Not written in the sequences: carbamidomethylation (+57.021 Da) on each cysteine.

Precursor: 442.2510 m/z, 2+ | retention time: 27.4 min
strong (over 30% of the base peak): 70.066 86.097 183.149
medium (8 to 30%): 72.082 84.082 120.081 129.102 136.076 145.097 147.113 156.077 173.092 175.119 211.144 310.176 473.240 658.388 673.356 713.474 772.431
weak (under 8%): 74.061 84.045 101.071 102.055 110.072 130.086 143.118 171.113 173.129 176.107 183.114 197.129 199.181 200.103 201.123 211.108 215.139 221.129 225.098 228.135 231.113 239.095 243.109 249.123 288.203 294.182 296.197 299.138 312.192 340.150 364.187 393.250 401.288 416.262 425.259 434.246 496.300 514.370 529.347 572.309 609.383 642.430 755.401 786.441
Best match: PLTVYYK, 99%
Chemical formula: C44H66N8O11
Monoisotopic mass: 882.4851 Da
Precursor mass error: +2.6 ppm
Bond coverage: 6 of 6
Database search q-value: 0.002
Order not fixed by the main ion series: none
Identified fragments: 70.07 [Imm-P]; 86.10 [Imm-L/I]; 183.15 [a2]; 136.08 [Imm-Y]; 147.11 [y1]; 310.18 [y2]; 129.10 [y1-H2O]; 673.36 [y5]; 473.24 [y3]; 72.08 [Imm-V]; 84.08 [Imm-K-NH3]; 211.14 [b2]; 130.09 [y1-NH3]; 786.44 [y6]; 74.06 [Imm-T]; 364.19 [TVY internal]; 201.12 [TV internal]; 183.11 [TV-H2O internal]; 294.18 [b3-H2O]; 312.19 [b3]; 173.13 [TV-CO internal]; 215.14 [LT internal]; 197.13 [LT-H2O internal]; 572.31 [y4]; 393.25 [b4-H2O]

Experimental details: The digest was prepared with trypsin. MS2 fragmentation method: HCD.